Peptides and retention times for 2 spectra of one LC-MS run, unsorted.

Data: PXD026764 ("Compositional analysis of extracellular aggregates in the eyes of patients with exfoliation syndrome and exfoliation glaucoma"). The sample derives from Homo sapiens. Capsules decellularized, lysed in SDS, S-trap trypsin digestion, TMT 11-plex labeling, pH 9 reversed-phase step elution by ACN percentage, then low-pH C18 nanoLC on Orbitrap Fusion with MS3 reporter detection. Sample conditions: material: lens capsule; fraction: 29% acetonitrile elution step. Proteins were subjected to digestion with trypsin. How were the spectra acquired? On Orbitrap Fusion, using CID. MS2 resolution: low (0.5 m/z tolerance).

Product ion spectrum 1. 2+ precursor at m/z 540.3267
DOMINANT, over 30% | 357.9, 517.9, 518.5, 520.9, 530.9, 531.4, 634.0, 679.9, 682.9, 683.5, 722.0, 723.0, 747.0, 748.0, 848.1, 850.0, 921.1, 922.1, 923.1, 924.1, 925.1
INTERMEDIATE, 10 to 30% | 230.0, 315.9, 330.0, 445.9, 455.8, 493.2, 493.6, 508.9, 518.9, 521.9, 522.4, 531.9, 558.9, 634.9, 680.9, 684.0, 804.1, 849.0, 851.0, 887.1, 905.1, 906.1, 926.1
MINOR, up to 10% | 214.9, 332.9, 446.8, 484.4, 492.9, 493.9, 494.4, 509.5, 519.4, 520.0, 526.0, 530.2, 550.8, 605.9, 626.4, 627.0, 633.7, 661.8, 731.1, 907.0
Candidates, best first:
  [TMT6plex]-QYLLTGR: 0.95
Peak annotations: 747.0 b4; 722.0 y6; 634.0 b3; 530.9 parent-18^2; 848.1 b5; 520.9 b2; 748.0 b4 isotope; 723.0 y6 isotope; 357.9 b1; 905.1 b6; 634.9 b3 isotope; 558.9 y5; 849.0 b5 isotope; 445.9 y4; 887.1 b6-18; 906.1 b6 isotope; 315.9 y3-17; 330.0 a1; 332.9 y3; 492.9 a2; 605.9 a3; 446.8 y4 isotope
Eluted at 45.5 min

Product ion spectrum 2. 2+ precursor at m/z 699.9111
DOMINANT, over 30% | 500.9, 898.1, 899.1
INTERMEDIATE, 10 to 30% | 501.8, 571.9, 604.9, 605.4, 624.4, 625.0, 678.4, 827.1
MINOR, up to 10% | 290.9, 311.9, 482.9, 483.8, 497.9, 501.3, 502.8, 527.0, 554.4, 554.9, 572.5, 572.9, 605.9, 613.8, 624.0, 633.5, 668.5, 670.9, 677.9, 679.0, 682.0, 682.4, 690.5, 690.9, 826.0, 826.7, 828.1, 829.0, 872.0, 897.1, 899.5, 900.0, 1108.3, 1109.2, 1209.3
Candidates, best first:
  [TMT6plex]-LALSNVAPLTGN: 0.99
Peak annotations: 898.1 b7; 500.9 y5; 899.1 b7 isotope; 827.1 b6; 571.9 y6; 690.5 parent-18^2; 1108.3 b9; 828.1 b6 isotope; 1109.2 b9 isotope; 483.8 y5-17; 290.9 y3; 482.9 y5-18; 527.0 b3
Eluted at 74.5 min